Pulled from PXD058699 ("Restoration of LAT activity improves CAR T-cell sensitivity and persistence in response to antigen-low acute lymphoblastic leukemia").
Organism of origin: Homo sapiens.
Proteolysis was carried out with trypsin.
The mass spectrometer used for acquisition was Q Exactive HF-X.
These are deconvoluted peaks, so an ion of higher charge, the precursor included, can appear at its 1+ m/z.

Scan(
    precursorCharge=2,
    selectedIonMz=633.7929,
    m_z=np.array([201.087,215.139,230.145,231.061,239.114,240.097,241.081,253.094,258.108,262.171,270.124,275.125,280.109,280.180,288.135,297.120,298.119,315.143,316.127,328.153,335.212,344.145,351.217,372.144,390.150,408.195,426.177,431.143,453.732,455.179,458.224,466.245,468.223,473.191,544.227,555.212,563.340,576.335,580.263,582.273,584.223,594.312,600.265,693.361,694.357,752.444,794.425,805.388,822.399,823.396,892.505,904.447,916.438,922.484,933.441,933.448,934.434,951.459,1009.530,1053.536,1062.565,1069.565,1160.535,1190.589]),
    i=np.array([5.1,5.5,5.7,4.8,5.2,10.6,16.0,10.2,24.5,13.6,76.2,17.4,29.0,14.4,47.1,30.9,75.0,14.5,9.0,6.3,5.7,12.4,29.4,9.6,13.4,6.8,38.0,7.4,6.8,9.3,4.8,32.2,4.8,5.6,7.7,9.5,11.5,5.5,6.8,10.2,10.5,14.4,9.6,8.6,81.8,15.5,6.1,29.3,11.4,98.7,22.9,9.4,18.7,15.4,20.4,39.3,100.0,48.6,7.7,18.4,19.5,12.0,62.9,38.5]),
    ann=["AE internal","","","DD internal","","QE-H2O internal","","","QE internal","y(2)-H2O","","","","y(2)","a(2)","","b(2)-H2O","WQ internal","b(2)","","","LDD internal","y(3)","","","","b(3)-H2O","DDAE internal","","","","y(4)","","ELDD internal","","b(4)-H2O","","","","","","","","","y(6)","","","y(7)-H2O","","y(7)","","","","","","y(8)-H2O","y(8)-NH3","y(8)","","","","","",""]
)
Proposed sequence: EWQELDDAEK(+4)
Assignment confidence: confident
Elemental formula: C54H75[2H]4N13O22; Intensity explained: 54%; Protein match: 26S proteasome non-ATPase regulatory subunit 2 (PSMD2, Q13200); Position in protein: 169-178; Protein's organism: Homo sapiens; Order not shown by the fragments: E1-W2, L5-D6, E9-K10